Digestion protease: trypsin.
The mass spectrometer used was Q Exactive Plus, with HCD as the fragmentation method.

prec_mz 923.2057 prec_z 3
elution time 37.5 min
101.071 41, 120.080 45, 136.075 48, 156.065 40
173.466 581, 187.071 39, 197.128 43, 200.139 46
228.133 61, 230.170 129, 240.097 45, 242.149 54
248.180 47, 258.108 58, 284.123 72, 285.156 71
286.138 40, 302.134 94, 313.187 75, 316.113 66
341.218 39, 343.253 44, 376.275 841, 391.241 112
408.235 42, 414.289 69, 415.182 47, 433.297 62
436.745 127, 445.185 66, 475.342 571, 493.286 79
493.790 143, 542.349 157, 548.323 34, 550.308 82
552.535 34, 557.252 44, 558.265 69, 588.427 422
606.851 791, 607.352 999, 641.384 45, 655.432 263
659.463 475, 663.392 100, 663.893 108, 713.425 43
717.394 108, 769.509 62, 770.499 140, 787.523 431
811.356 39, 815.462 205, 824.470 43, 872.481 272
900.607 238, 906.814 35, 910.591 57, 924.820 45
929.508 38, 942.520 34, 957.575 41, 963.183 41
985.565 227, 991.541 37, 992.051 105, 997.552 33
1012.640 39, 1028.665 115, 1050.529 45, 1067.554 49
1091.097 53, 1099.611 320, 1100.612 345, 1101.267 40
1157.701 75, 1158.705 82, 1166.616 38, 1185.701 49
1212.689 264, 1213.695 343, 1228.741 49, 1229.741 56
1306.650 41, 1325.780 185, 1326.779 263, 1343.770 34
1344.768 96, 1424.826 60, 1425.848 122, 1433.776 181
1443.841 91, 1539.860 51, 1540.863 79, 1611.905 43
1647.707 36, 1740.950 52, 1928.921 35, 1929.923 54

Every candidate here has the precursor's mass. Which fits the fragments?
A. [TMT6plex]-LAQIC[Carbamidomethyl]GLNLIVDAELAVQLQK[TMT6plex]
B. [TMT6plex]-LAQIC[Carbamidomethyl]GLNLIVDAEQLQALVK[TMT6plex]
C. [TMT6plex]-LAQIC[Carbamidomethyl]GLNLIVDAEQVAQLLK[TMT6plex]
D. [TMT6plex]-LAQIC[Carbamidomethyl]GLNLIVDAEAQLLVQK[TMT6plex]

It is B, [TMT6plex]-LAQIC[Carbamidomethyl]GLNLIVDAEQLQALVK[TMT6plex].

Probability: 0.99
Labelled peaks:
101.071: imm. Q
187.071: internal DA
200.139: internal LN-CO
228.133: internal LN
230.170: intact tag
240.097: internal EQ-H2O
242.149: internal QI
258.108: internal EQ
285.156: internal GLN
286.138: internal VDA
313.187: internal AQI
316.113: internal DAE
341.218: internal LNL
343.253: b(1)+
376.275: y(1)+
414.289: b(2)+
415.182: internal VDAE
445.185: internal C[Carbamidomethyl]GLN
475.342: y(2)+
542.349: b(3)+
588.427: y(3)+
655.432: b(4)+
659.463: y(4)+
770.499: y(5)-NH3+
787.523: y(5)+
815.462: b(5)+
872.481: b(6)+
900.607: y(6)+
957.575: a(7)+
985.565: b(7)+
1028.665: y(7)+
1099.611: b(8)+
1100.612: b(8)+ 13C
1157.701: y(8)+
1158.705: y(8)+ 13C
1212.689: b(9)+
1213.695: b(9)+ 13C
1228.741: y(9)+
1229.741: y(9)+ 13C
1325.780: b(10)+
1326.779: b(10)+ 13C
1343.770: y(10)+
1539.860: b(12)+
1540.863: b(12)+ 13C